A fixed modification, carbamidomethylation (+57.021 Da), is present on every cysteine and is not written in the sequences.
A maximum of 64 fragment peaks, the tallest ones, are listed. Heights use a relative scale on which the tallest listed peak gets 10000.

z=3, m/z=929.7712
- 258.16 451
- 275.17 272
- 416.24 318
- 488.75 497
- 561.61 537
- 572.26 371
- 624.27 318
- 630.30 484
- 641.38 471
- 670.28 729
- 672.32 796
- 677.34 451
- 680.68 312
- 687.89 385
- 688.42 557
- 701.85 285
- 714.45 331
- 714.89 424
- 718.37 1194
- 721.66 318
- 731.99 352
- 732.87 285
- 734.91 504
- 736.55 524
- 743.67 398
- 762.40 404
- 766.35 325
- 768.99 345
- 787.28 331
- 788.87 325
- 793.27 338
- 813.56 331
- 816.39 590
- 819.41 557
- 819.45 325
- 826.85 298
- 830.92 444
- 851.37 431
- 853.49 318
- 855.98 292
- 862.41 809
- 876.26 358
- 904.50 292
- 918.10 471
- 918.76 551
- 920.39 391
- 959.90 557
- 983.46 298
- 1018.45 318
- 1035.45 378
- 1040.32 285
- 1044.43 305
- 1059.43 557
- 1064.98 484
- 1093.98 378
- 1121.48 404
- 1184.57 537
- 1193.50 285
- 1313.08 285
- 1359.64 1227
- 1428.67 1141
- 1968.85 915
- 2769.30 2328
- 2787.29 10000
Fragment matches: none
Best candidate: no confident match

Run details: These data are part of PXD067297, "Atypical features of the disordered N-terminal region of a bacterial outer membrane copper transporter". This one is from Caulobacter vibrioides NA1000. Conditions of this sample: strain: NA1000; medium: PYE. Enzyme: trypsin. Spectra were acquired on timsTOF Pro.